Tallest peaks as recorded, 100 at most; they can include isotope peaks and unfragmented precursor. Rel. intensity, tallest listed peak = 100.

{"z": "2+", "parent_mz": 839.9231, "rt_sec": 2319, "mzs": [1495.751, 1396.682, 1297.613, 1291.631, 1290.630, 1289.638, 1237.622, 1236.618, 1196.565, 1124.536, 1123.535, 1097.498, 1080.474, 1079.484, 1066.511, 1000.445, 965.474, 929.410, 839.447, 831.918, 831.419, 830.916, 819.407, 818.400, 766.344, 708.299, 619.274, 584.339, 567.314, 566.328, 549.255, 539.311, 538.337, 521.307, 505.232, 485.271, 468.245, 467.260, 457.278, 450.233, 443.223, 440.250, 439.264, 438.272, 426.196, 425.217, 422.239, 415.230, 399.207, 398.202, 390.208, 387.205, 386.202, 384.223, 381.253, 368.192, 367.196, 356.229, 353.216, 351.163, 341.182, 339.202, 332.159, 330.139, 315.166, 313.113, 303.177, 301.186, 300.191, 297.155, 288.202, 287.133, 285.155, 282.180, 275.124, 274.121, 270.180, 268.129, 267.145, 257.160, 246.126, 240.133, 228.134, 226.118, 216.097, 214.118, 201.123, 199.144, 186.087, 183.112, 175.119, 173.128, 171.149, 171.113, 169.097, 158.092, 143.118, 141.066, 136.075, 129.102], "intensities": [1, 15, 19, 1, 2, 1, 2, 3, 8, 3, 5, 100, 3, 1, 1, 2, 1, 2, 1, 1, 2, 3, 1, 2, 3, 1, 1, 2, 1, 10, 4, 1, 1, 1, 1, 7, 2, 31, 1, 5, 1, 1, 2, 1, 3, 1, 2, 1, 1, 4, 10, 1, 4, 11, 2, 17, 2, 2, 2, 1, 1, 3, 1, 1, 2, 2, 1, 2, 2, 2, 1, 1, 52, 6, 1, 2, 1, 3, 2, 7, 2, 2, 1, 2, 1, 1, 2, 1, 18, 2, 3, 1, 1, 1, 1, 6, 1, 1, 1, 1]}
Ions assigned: 175.119 y1 +R, 288.202 y2 +L, 818.400 y7, 965.474 y8 +F, 1066.511 y9 +T, 1123.535 y10 +G, 1236.618 y11 +I, 186.087 b2 +QG, 330.139 b4 +SG, 443.223 b5 +I, 313.113 b4-NH3, 425.217 b5-H2O, 426.196 b5-NH3, 158.092 a2, 415.230 a5, 830.916 prec-H2O²⁺, 819.407 y7 M+1, 831.419 prec-H2O²⁺ M+1, 831.918 prec-H2O²⁺ M+2, 1124.536 y10 M+1, 1237.622 y11 M+1
Plausible peptides: {"QGSGIIGTFGQSEELR": "90%"}
Formula: C71H115N21O26
Precursor mass error: -0.3 ppm

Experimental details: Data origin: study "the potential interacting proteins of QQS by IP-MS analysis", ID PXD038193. This one is from Arabidopsis thaliana. Sample details: material: anthers; time: flower stage 12-15; genotype: QQS overexpression (35S:QQS-Flag); extract: anti-FLAG immunoprecipitation. The digestion used trypsin. Instrument: LTQ, HCD.